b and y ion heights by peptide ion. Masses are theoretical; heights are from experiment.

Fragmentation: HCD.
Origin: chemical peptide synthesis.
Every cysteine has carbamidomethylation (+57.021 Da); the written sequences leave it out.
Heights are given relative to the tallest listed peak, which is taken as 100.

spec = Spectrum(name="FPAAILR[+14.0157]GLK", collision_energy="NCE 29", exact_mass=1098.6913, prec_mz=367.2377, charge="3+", msms=[(855.577, 46, "y8"), (784.540, 69, "y7"), (713.503, 40, "y6"), (600.419, 56, "y5"), (487.335, 13, "y4"), (476.819, 56, "y9²⁺"), (428.292, 100, "y8²⁺"), (392.774, 59, "y7²⁺"), (357.255, 27, "y6²⁺"), (317.218, 9, "y3"), (245.128, 8, "b2"), (147.113, 23, "y1")])

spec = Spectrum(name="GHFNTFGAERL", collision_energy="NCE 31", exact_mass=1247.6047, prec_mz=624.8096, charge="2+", msms=[(1054.532, 67, "y9"), (907.463, 42, "y8"), (793.420, 15, "y7"), (704.315, 3, "b6"), (692.373, 16, "y6"), (596.299, 13, "y10²⁺"), (559.262, 3, "b10²⁺"), (557.247, 3, "b5"), (545.304, 13, "y5"), (456.199, 7, "b4"), (417.246, 2, "y3"), (342.156, 27, "b3"), (288.203, 4, "y2"), (195.088, 100, "b2"), (132.102, 2, "y1")])

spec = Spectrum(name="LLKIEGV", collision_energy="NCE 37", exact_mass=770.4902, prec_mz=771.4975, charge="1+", msms=[(654.419, 3, "b6"), (597.397, 5, "b5"), (468.354, 21, "b4"), (355.270, 68, "b3"), (304.150, 13, "y3"), (227.175, 100, "b2"), (175.108, 10, "y2"), (118.086, 22, "y1")])

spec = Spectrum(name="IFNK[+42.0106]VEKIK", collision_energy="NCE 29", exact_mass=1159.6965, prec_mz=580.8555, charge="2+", msms=[(1047.620, 29, "y8"), (1014.598, 18, "b8"), (900.551, 100, "y7"), (786.508, 25, "y6"), (773.419, 7, "b6"), (644.377, 9, "b5"), (616.403, 30, "y5"), (545.308, 13, "b4"), (524.313, 99, "y8²⁺"), (517.334, 18, "y4"), (450.779, 40, "y7²⁺"), (393.758, 1, "y6²⁺"), (388.292, 16, "y3"), (375.203, 6, "b3"), (261.160, 30, "b2"), (260.197, 13, "y2"), (147.113, 26, "y1")])

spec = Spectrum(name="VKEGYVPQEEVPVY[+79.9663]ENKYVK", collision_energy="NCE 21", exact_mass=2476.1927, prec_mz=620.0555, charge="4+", msms=[(901.424, 23, "y14²⁺"), (852.898, 4, "y13²⁺"), (793.382, 2, "y19³⁺"), (788.868, 16, "y12²⁺"), (750.684, 2, "y18³⁺"), (724.347, 10, "y11²⁺"), (676.366, 35, "b6"), (659.826, 7, "y10²⁺"), (634.308, 5, "y15³⁺"), (629.819, 3, "b11²⁺"), (610.292, 28, "y9²⁺"), (601.285, 100, "y14³⁺"), (580.285, 5, "b10²⁺"), (577.298, 8, "b5"), (515.764, 4, "b9²⁺"), (451.243, 6, "b8²⁺"), (407.197, 2, "y9³⁺"), (387.213, 3, "b7²⁺"), (338.687, 4, "b6²⁺"), (228.171, 3, "b2")])

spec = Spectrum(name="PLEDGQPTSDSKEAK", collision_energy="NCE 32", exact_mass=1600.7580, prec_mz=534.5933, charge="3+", msms=[(1262.586, 2, "y12"), (1040.453, 2, "b10"), (962.479, 96, "y9"), (865.426, 41, "y8"), (838.394, 3, "b8"), (764.378, 84, "y7"), (752.860, 21, "y14²⁺"), (737.346, 3, "b7"), (728.334, 5, "b14²⁺"), (696.318, 37, "y13²⁺"), (692.815, 5, "b13²⁺"), (677.346, 26, "y6"), (640.294, 67, "b6"), (631.797, 26, "y12²⁺"), (574.283, 14, "y11²⁺"), (562.320, 27, "y5"), (512.235, 24, "b5"), (481.743, 100, "y9²⁺"), (475.287, 5, "y4"), (455.214, 29, "b4"), (433.217, 4, "y8²⁺"), (382.693, 7, "y7²⁺"), (347.193, 10, "y3"), (340.187, 39, "b3"), (339.177, 3, "y6²⁺"), (281.663, 10, "y5²⁺"), (218.150, 34, "y2"), (211.144, 52, "b2"), (147.113, 30, "y1")])

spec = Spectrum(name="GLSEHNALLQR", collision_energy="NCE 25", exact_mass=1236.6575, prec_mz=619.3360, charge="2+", msms=[(1067.559, 17, "y9"), (1063.553, 9, "b10"), (980.527, 8, "y8"), (935.495, 11, "b9"), (851.485, 38, "y7"), (822.410, 14, "b8"), (714.426, 52, "y6"), (709.326, 11, "b7"), (638.289, 14, "b6"), (600.383, 24, "y5"), (590.825, 8, "y10²⁺"), (534.283, 100, "y9²⁺"), (529.346, 16, "y4"), (524.246, 25, "b5"), (490.767, 15, "y8²⁺"), (426.246, 52, "y7²⁺"), (416.262, 20, "y3"), (387.187, 4, "b4"), (303.178, 16, "y2"), (258.145, 10, "b3"), (175.119, 17, "y1"), (171.113, 11, "b2")])

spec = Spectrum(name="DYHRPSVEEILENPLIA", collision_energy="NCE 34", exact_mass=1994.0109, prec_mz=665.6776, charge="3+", msms=[(1339.664, 2, "b11"), (1226.580, 8, "b10"), (1113.496, 8, "b9"), (984.453, 2, "b8"), (896.947, 2, "b15²⁺"), (855.411, 3, "b7"), (840.405, 8, "b14²⁺"), (791.878, 96, "b13²⁺"), (734.857, 89, "b12²⁺"), (670.336, 53, "b11²⁺"), (613.794, 100, "b10²⁺"), (572.258, 10, "b4"), (557.252, 59, "b9²⁺"), (492.730, 3, "b8²⁺"), (416.156, 3, "b3"), (413.276, 3, "y4"), (203.139, 32, "y2")])

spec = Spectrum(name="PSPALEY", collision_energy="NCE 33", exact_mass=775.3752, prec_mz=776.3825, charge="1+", msms=[(679.330, 9, "y6"), (595.309, 25, "b6"), (592.298, 100, "y5"), (466.266, 31, "b5"), (424.208, 14, "y3"), (353.182, 99, "b4"), (311.124, 10, "y2"), (282.145, 12, "b3"), (185.092, 37, "b2"), (182.081, 6, "y1")])

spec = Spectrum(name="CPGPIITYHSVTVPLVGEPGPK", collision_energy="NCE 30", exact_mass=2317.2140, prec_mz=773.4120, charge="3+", msms=[(1425.719, 2, "b13"), (1416.785, 1, "y14"), (1279.726, 9, "y13"), (1192.694, 6, "y12"), (1093.625, 21, "y11"), (1079.599, 3, "y21²⁺"), (1039.503, 3, "b9"), (1031.073, 8, "y20²⁺"), (1002.562, 8, "y19²⁺"), (992.578, 10, "y10"), (902.444, 8, "b8"), (897.493, 3, "y17²⁺"), (893.509, 100, "y9"), (796.456, 8, "y8"), (739.381, 1, "b7"), (713.363, 5, "b13²⁺"), (708.896, 3, "y14²⁺"), (683.372, 13, "y7"), (663.829, 11, "b12²⁺"), (638.333, 3, "b6"), (613.305, 7, "b11²⁺"), (584.304, 16, "y6"), (563.771, 17, "b10²⁺"), (527.282, 1, "y5"), (525.249, 3, "b5"), (520.255, 12, "b9²⁺"), (447.258, 23, "y9²⁺"), (398.240, 41, "y4"), (315.112, 16, "b3"), (258.091, 9, "b2"), (244.166, 4, "y2"), (147.113, 2, "y1")])

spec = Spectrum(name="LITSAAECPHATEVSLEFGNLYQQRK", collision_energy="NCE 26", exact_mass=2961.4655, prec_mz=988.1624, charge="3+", msms=[(1482.770, 22, "y12"), (1368.656, 67, "y24²⁺"), (1318.132, 22, "y23²⁺"), (1282.654, 22, "y10"), (1274.616, 33, "y22²⁺"), (1239.098, 56, "y21²⁺"), (1203.579, 44, "y20²⁺"), (1153.611, 22, "y9"), (1139.058, 33, "y19²⁺"), (1059.042, 100, "y18²⁺"), (1010.516, 22, "y17²⁺"), (1006.543, 33, "y8"), (949.521, 11, "y7"), (941.987, 11, "y16²⁺"), (741.889, 11, "y12²⁺"), (722.394, 22, "y5"), (559.331, 22, "y4"), (557.329, 11, "b6"), (486.292, 11, "b5"), (431.272, 11, "y3"), (328.223, 22, "b3"), (227.175, 89, "b2")])

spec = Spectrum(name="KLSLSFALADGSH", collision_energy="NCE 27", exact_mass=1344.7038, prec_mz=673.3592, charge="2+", msms=[(1217.616, 29, "y12"), (1190.642, 29, "b12"), (1104.532, 71, "y11"), (1046.588, 29, "b10"), (1017.500, 14, "y10"), (904.416, 57, "y9"), (860.524, 14, "b8"), (817.384, 29, "y8"), (670.315, 43, "y7"), (599.278, 29, "y6"), (486.194, 43, "y5"), (442.302, 14, "b4"), (415.157, 29, "y4"), (300.130, 57, "y3"), (243.109, 14, "y2"), (242.186, 29, "b2"), (156.077, 100, "y1")])